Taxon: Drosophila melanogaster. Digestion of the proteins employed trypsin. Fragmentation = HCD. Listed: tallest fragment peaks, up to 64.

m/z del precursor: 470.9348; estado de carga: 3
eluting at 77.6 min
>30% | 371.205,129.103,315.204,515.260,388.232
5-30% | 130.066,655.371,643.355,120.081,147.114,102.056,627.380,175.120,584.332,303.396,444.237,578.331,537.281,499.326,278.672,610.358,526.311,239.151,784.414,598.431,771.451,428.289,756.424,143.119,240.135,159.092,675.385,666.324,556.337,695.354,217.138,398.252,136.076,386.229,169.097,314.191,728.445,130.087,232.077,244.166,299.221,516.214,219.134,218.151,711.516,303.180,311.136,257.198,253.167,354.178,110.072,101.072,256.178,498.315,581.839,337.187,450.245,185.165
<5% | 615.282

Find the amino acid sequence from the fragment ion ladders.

For the precursor at m/z 470.9348 in charge state 3+, the neutral mass is 1409.783 Da.

Starting from water plus a proton (19.018), the y series reads from the C-terminus:
y1 147.114: +128.096 = K
y2 218.151: +71.037 = A
y3 315.204: +97.053 = P
y4 428.289: +113.085 = L/I
y5 499.326: +71.037 = A
y6 627.380: +128.054 = Q
y7 756.424: +129.044 = E
Taking the last y ion from MH+ leaves 654.37 = an open gap

The b ladder begins at 1.007 (a proton) and is read from the N-terminus:
b? 398.252: +397.245 = an open gap
b? 584.332: +186.080 = W
b? 655.371: +71.039 = A
b? 784.414: +129.043 = E

Combined: [397.245 Da]WAEQALPAK. These steps give only the mass of each gap. L is written for L/I.

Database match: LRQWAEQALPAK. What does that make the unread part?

The gap of 397.245 is LRQ, calculated 397.244.
Total: 1409.778 Da calculated, 1409.783 Da from the precursor.

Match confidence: 99%
What each peak is: y(1) 147.114, y(2) 218.151, y(3) 315.204, y(4) 428.289, y(5) 499.326, y(6) 627.380, y(7) 756.424, b(3) 398.252, b(4) 584.332, b(5) 655.371, b(6) 784.414, y(1)-H2O 129.103, y(1)-NH3 130.087, y(6)-NH3 610.358, b(2)-NH3 253.167, a(4) 556.337, imm. Q 101.072, imm. E 102.056, imm. W 159.092